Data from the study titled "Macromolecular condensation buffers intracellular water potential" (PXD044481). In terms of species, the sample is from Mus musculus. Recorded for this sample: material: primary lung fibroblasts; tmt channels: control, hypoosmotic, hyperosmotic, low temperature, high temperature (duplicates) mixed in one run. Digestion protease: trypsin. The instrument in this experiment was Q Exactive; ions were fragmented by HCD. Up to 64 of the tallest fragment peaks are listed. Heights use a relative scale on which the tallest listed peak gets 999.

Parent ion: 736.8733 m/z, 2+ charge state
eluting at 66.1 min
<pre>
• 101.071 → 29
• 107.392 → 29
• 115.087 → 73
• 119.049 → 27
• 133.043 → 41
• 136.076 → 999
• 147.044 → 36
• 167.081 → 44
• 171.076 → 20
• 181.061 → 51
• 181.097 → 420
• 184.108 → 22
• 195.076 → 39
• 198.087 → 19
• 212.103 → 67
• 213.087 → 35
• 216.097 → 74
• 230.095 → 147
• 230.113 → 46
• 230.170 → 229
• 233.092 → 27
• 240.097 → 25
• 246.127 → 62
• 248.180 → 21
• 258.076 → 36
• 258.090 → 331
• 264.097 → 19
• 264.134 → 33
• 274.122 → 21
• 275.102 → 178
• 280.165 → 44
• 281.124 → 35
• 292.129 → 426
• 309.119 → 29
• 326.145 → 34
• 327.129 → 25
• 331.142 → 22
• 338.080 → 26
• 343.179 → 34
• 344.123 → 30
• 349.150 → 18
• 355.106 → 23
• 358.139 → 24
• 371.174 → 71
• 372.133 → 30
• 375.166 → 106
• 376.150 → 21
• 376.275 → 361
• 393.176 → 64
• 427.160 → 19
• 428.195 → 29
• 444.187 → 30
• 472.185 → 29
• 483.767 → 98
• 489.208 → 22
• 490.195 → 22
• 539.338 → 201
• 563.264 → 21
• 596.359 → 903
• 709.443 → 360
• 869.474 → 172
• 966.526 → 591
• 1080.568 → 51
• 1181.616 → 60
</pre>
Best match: YQTNPC[Carbamidomethyl]IGYK[TMT6plex]
Confidence: 0.99
PTMs: carbamidomethylation on C6 and a TMT 6/10/11-plex tag on K10 | Chemical formula: C63[13C]4H102N15[15N]O19S | Error: -0.8 ppm | Share of listed intensity explained: 81% | Bonds covered: 8 of 9 | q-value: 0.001
What each peak is: 101.071 is immonium Q | 133.043 is immonium C(cam) | 136.076 is immonium Y | 184.108 is int NP-CO | 198.087 is int TN-H2O | 212.103 is int NP | 216.097 is int TN | 230.095 is int PC[Carbamidomethyl]-CO | 230.113 is int QT | 230.170 is intact tag | 258.090 is int PC[Carbamidomethyl] | 264.134 is a2 | 274.122 is b2-H2O | 275.102 is b2-NH3 | 292.129 is b2 | 331.142 is int C[Carbamidomethyl]IG | 371.174 is int PC[Carbamidomethyl]I | 372.133 is int NPC[Carbamidomethyl] | 375.166 is b3-H2O | 376.150 is b3-NH3 | 376.275 is y1 | 393.176 is b3 | 428.195 is int PC[Carbamidomethyl]IG | 483.767 is y6(2+) | 489.208 is b4-H2O | 490.195 is b4-NH3 | 539.338 is y2 | 596.359 is y3 | 709.443 is y4 | 869.474 is y5 | 966.526 is y6 | 1080.568 is y7 | 1181.616 is y8